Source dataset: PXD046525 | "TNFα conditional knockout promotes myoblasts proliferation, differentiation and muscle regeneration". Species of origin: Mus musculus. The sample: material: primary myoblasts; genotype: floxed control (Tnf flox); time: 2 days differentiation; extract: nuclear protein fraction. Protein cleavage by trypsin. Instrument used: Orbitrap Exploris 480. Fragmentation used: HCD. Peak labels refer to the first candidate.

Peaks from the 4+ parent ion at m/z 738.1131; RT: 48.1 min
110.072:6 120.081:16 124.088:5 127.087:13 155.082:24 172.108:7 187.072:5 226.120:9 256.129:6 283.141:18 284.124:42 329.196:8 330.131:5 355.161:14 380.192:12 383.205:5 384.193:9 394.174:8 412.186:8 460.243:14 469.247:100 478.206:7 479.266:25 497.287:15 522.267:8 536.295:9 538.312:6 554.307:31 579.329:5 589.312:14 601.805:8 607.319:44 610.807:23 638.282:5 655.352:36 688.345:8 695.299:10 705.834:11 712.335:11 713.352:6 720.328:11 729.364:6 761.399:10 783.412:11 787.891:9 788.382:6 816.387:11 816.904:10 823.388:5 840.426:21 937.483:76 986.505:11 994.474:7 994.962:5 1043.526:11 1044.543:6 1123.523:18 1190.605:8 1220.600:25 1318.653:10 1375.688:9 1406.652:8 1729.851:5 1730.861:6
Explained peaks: 329.196 is y(3) +GPR, 497.287 is y(5) +PA, 554.307 is y(6) +G, 655.352 is y(7) +T, 783.412 is y(8) +Q, 840.426 is y(9) +G, 937.483 is y(10) +P, 469.247 is y(10)^2, 1220.600 is y(13) +PGE, 610.807 is y(13)^2, 1406.652 is y(15) +GE, 787.891 is y(17)^2 +PA, 816.387 is y(18)^2 +G, 1123.523 is y(24)^2, 155.082 is b(2) +GP, 380.192 is b(5) +PGA, 479.266 is b(6) +V, 607.319 is b(8) +GA, 761.399 is b(10) +PG, 986.505 is b(12) +PQ, 1043.526 is b(13) +G, 1190.605 is b(14) +F, 1318.653 is b(15) +Q, 1375.688 is b(16) +G, 1729.851 is b(20), 383.205 is y(4)-NH3, 460.243 is y(10)-H2O^2, 601.805 is y(13)-H2O^2, 589.312 is b(8)-H2O, 127.087 is a(2), 579.329 is a(8), 187.072 is internal-GE, 226.120 is internal-PQ, 256.129 is internal-TGP, 283.141 is internal-GPQ, 284.124 is internal-GEP, 355.161 is internal-PAGE, 412.186 is internal-EPGQ, 120.081 is immonium F, 1730.861 is b(20)+i
Best match: GPPGAVGAPGPQGFQGPAGEPGEPGQTGPAGPR (prob. 99%)
Calculated mass: 2948.4165 Da | Precursor mass error: +2.3 ppm | Matched intensity: 81% | Taxon: Mus musculus | Observed mass: 2948.423 Da